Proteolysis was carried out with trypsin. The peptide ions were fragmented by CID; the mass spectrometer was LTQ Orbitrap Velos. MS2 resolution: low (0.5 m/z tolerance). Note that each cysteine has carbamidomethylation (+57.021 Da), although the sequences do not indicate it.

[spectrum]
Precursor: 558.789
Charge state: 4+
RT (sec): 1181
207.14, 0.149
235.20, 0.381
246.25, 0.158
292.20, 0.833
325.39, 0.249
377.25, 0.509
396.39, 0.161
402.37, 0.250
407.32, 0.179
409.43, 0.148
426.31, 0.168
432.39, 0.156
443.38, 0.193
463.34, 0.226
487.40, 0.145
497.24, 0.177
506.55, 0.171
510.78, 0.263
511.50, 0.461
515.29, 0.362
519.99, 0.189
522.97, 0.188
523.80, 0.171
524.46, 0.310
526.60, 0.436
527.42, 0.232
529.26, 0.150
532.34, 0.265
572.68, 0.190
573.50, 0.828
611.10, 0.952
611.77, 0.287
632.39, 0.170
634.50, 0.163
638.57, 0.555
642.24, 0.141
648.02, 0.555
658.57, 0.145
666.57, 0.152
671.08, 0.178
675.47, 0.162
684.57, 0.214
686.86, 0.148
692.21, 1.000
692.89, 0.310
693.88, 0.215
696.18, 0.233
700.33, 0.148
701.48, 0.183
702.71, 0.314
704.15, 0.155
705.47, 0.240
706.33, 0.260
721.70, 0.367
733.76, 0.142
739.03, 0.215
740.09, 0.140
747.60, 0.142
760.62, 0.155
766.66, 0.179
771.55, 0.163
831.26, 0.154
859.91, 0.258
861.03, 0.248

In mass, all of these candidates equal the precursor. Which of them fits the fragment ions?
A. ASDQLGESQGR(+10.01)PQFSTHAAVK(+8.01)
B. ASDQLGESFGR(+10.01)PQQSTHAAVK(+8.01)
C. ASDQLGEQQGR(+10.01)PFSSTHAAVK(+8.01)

ASDQLGEQQGR(+10.01)PFSSTHAAVK(+8.01), labeled C. For the b and y ions, the match counts are 17 for A, 16 for B and 21 for C.

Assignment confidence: 99%
Peak annotations:
m/z 246.25: a3
m/z 325.39: y3
m/z 396.39: y4
m/z 402.37: b4
m/z 511.50: y14+++
m/z 515.29: b5
m/z 573.50: y16+++
m/z 634.50: y6
m/z 638.57: y12++
m/z 692.21: y19+++
m/z 701.48: b7
m/z 702.71: y13++
m/z 721.70: y7
m/z 766.66: y14++
m/z 831.26: y15++
m/z 859.91: y16++